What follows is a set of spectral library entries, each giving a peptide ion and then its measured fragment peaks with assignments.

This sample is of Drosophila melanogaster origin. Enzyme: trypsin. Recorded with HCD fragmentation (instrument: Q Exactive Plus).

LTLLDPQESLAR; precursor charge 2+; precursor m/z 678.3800
101.071 -- 10.2 imm. Q
102.055 -- 6.4 imm. E
110.072 -- 12.2
120.081 -- 30.5
129.103 -- 20.0
130.086 -- 5.7
136.076 -- 25.0
143.118 -- 19.4
147.113 -- 12.7
169.134 -- 4.3
171.113 -- 12.5
173.128 -- 7.0 int(SL-CO)
175.119 -- 16.5 y1
185.165 -- 11.5
187.071 -- 8.1
187.144 -- 17.3 a2
197.129 -- 19.6 b2-H2O
199.181 -- 10.7 int(LL-CO)
201.069 -- 4.0
201.087 -- 4.7
201.124 -- 7.1 int(SL)
213.160 -- 6.0
215.139 -- 25.7 b2
226.119 -- 4.2 int(PQ)
227.176 -- 9.5 int(LL)
229.119 -- 4.8 int(LD)
246.156 -- 3.8 y2
283.144 -- 11.7
310.213 -- 40.1 b3-H2O
322.140 -- 6.6
328.187 -- 12.8
328.223 -- 12.3 b3
342.202 -- 14.1 int(LLD)
350.135 -- 10.6
381.214 -- 4.3
400.717 -- 18.3 y7++
403.228 -- 3.6
409.208 -- 4.2
441.271 -- 5.0
441.307 -- 4.3 b4
443.249 -- 5.3 int(TLLD)
458.229 -- 4.0 y8++
518.226 -- 3.6
532.273 -- 6.5
556.335 -- 4.7 b5
558.289 -- 14.2 y5-NH3
647.300 -- 8.1
668.352 -- 21.1
720.357 -- 14.9
729.396 -- 3.9
780.410 -- 3.7
799.431 -- 7.6
800.427 -- 100.0 y7
844.386 -- 3.7
875.357 -- 18.1
906.456 -- 9.4
913.519 -- 6.7
915.453 -- 44.7 y8
988.438 -- 9.0
1005.529 -- 3.6
1028.537 -- 23.0 y9
1044.498 -- 8.8
1116.502 -- 4.0
1141.622 -- 15.7 y10
Confidence: 0.99

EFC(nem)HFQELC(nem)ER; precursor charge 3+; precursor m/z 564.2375
120.081 -- 100.0 imm. F
129.102 -- 27.8
130.065 -- 6.9
130.086 -- 10.6
136.076 -- 41.6
143.118 -- 7.3
147.113 -- 17.5
157.134 -- 10.9
171.113 -- 7.8
173.129 -- 17.3
175.119 -- 41.1 y1
183.149 -- 7.4
185.129 -- 11.6
187.144 -- 7.7
191.085 -- 10.7
191.118 -- 6.7
199.181 -- 13.4
200.139 -- 7.0
201.069 -- 33.8
201.124 -- 17.8
209.128 -- 7.2
213.160 -- 18.2
215.139 -- 8.6
219.080 -- 7.7
229.118 -- 13.0
231.113 -- 38.0
241.155 -- 7.9
249.123 -- 13.8 a2
254.150 -- 27.5
259.108 -- 8.2 b2-H2O
272.160 -- 16.8
304.162 -- 14.6 y2
366.123 -- 22.1 int(C(nem)H)
374.214 -- 8.6
385.244 -- 12.7
459.231 -- 9.0
482.309 -- 7.1
487.166 -- 7.0 b3-H2O
487.298 -- 9.1
513.193 -- 7.8 int(FC(nem)H)
532.219 -- 89.6 y3
558.338 -- 12.9
593.770 -- 7.5 y8++
596.228 -- 14.4
624.224 -- 22.7 b4-H2O
629.374 -- 43.2
645.303 -- 49.6 y4
707.799 -- 9.4 y9++
742.457 -- 29.6
743.298 -- 9.4
755.441 -- 8.2
756.338 -- 10.3 y5-H2O
771.293 -- 21.1 b5-H2O
774.345 -- 30.8 y5
788.319 -- 24.7
855.541 -- 10.3
865.500 -- 6.6
888.469 -- 13.1
899.353 -- 19.5 b6-H2O
910.450 -- 9.6
983.557 -- 8.0
1011.366 -- 8.7
1028.395 -- 16.4 b7-H2O
1049.471 -- 9.7 y7
Confidence: 0.99

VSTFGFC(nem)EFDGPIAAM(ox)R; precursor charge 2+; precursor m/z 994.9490
155.082 -- 8.9 int(GP)
169.097 -- 8.7 b2-H2O
169.134 -- 25.9
171.077 -- 8.2
173.092 -- 9.9
175.119 -- 25.5 y1
187.108 -- 8.0 b2
197.129 -- 12.9
201.087 -- 9.8
221.129 -- 24.0 int(TF-CO)
249.124 -- 12.6 int(TF)
252.135 -- 17.2
270.145 -- 61.5 b3-H2O
288.135 -- 10.2 int(TFG-H2O)
288.156 -- 11.2 b3
304.165 -- 9.5
306.145 -- 8.9 int(TFG)
322.155 -- 14.6 y2
329.195 -- 14.0 y3-CH4SO
352.165 -- 12.8 int(FGF)
358.107 -- 8.7 int(C(nem)E)
375.167 -- 12.7
389.218 -- 8.8
393.194 -- 36.6 y3
400.231 -- 17.5 y4-CH4SO
407.230 -- 8.3
417.213 -- 10.6 b4-H2O
456.224 -- 8.9
464.229 -- 55.0 y4
492.246 -- 9.5 b5
499.300 -- 14.6
504.224 -- 11.7
522.236 -- 12.7
603.294 -- 8.5
610.366 -- 13.7 y6-CH4SO
646.368 -- 29.3
667.389 -- 48.7 y7-CH4SO
674.366 -- 34.7 y6
731.387 -- 100.0 y7
761.394 -- 8.8
782.416 -- 26.0 y8-CH4SO
846.415 -- 62.2 y8
862.443 -- 7.8
863.430 -- 13.4
919.458 -- 17.9
929.486 -- 27.1 y9-CH4SO
985.990 -- 7.8
1020.510 -- 29.9
1026.572 -- 9.8
1058.527 -- 22.4 y10-CH4SO
1079.754 -- 8.3
1082.608 -- 11.4
1119.587 -- 9.9
1122.525 -- 45.1 y10
1139.654 -- 9.8
1248.624 -- 8.6
1249.625 -- 10.1
1286.586 -- 49.3 y11-CH4SO
1350.583 -- 76.4 y11
1433.651 -- 21.3 y12-CH4SO
1490.675 -- 46.5 y13-CH4SO
1497.652 -- 28.2 y12
1554.674 -- 71.7 y13
1701.744 -- 10.1 y14
Confidence: 0.99

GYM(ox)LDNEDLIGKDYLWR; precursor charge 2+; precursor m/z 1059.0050
175.119 -- 19.9 y1
193.097 -- 5.3 a2
216.098 -- 2.1 int(NE-CO)
221.092 -- 6.4 b2
233.131 -- 3.1 int(M(ox)L-CO)
244.093 -- 2.2 int(NE)
261.127 -- 5.7 int(M(ox)L)
304.129 -- 8.0 b3-CH4SO
361.199 -- 16.4 y2
368.128 -- 25.2 b3
376.154 -- 5.8 int(M(ox)LD)
472.205 -- 2.1 int(LDNE)
473.283 -- 2.9
474.283 -- 8.1 y3
481.211 -- 3.3 b4
532.241 -- 4.5 b5-CH4SO
587.231 -- 2.8
596.239 -- 5.2 b5
637.346 -- 30.0 y4
693.256 -- 3.2 b6-NH3
752.373 -- 19.4 y5
761.390 -- 12.3 y12++
818.903 -- 6.5 y13++
822.297 -- 3.9 b7-NH3
839.320 -- 4.5 b7
875.445 -- 7.9 y14++
880.471 -- 6.9 y6
890.351 -- 3.1 b8-CH4SO
908.452 -- 2.3
916.962 -- 8.4 y15-CH4SO++
937.336 -- 2.2
937.489 -- 64.7 y7
948.963 -- 12.7 y15++
954.351 -- 3.6 b8
1009.487 -- 4.5
1017.537 -- 3.0
1018.000 -- 6.7
1018.539 -- 12.3
1018.996 -- 8.6
1027.005 -- 100.0 p-CH4SO++
1041.485 -- 3.3
1050.001 -- 9.9 p-H2O++
1050.475 -- 11.1
1050.591 -- 17.4
1052.581 -- 3.0
1067.436 -- 4.2 b9
1116.519 -- 3.0 b10-CH4SO
1163.523 -- 2.0
1163.657 -- 20.2 y9
1180.525 -- 4.3 b10
1210.621 -- 2.2
1211.626 -- 2.2
1260.690 -- 2.3
1278.687 -- 19.1 y10
1407.729 -- 10.7 y11
1416.660 -- 3.9 b13-CH4SO
1480.658 -- 7.5 b13
1504.748 -- 3.6 y12-NH3
1521.774 -- 18.1 y12
1591.806 -- 2.4
1619.776 -- 4.2 y13-NH3
1636.797 -- 19.7 y13
1749.886 -- 9.4 y14
1756.813 -- 2.3 b15
Confidence: 0.99

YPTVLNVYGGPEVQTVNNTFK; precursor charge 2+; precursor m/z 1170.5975
172.640 -- 4.7
172.751 -- 5.0
175.119 -- 6.5
199.108 -- 5.8 int(PT)
223.987 -- 4.4
233.129 -- 7.4 a2
261.124 -- 8.3 b2
280.166 -- 9.6 int(PTV-H2O)
294.181 -- 9.7 y2
298.176 -- 13.3 int(PTV)
327.203 -- 6.8 int(VLN)
344.161 -- 12.2 b3-H2O
362.171 -- 14.2 b3
383.265 -- 4.4
395.229 -- 7.7 y3
411.260 -- 20.1 int(PTVL)
415.234 -- 4.4
433.245 -- 8.5 a4
443.229 -- 17.7 b4-H2O
461.239 -- 12.9 b4
490.267 -- 4.5 int(LNVY)
509.273 -- 7.0 y4
525.304 -- 6.7 int(PTVLN)
546.328 -- 16.4 a5
556.315 -- 10.0 b5-H2O
574.325 -- 19.8 b5
623.315 -- 31.3 y5
624.373 -- 12.6 int(PTVLNV)
643.345 -- 4.5
671.342 -- 14.0 b6-NH3
688.368 -- 19.2 b6
722.381 -- 12.6 y6
742.416 -- 6.9
752.400 -- 6.8
759.440 -- 10.4 a7
769.427 -- 5.2 b7-H2O
770.409 -- 17.8 b7-NH3
787.436 -- 47.4 b7
823.432 -- 20.3 y7
933.477 -- 8.6 b8-NH3
934.468 -- 7.5 y8-NH3
950.504 -- 13.1 b8
951.493 -- 29.3 y8
1007.518 -- 8.4 b9
1050.563 -- 8.3 y9
1064.543 -- 8.1 b10
1089.561 -- 4.5
1131.490 -- 9.5
1161.590 -- 7.6 b11
1162.092 -- 16.8 p-NH3++
1163.081 -- 10.9
1276.655 -- 34.8 y11
1333.678 -- 33.9 y12
1372.687 -- 6.1 b13-NH3
1373.668 -- 5.9 y13-NH3
1389.703 -- 7.2 b13
1390.699 -- 71.0 y13
1536.741 -- 8.2 y14-NH3
1553.761 -- 100.0 y14
1652.831 -- 22.6 y15
1749.851 -- 4.7 y16-NH3
1766.877 -- 40.3 y16
1879.957 -- 22.9 y17
2081.103 -- 4.8
Confidence: 0.99